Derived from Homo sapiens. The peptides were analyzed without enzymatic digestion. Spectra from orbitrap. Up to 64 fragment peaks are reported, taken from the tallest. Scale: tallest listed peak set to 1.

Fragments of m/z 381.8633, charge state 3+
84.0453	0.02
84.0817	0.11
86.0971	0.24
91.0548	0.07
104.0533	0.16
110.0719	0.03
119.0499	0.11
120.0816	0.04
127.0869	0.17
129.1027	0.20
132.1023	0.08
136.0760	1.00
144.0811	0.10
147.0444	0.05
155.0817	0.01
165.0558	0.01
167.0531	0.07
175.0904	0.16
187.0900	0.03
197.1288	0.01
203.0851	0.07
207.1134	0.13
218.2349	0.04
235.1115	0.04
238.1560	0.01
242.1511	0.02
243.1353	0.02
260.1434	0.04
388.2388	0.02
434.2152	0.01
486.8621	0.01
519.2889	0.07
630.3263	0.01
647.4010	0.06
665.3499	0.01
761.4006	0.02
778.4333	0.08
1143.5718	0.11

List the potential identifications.
YAMMKKMQL (confidence 0.99)

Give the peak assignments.
Q-NH3 immonium 84.0453; K-NH3 immonium 84.0817; L/I immonium 86.0971; M immonium 104.0533; y1 132.1023; Y immonium 136.0760; int AM-CO 175.0904; int AM 203.0851; a2 207.1134; b2 235.1115; y2-H2O 242.1511; y2-NH3 243.1353; int MK 260.1434; int MKK 388.2388; y4 519.2889; y5 647.4010; y6-NH3 761.4006; y6 778.4333; precursor 1143.5718

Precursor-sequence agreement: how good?
A theoretical m/z of 381.8623 puts the error at +2.7 ppm.

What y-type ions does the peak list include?
y1, y4, y5 and y6.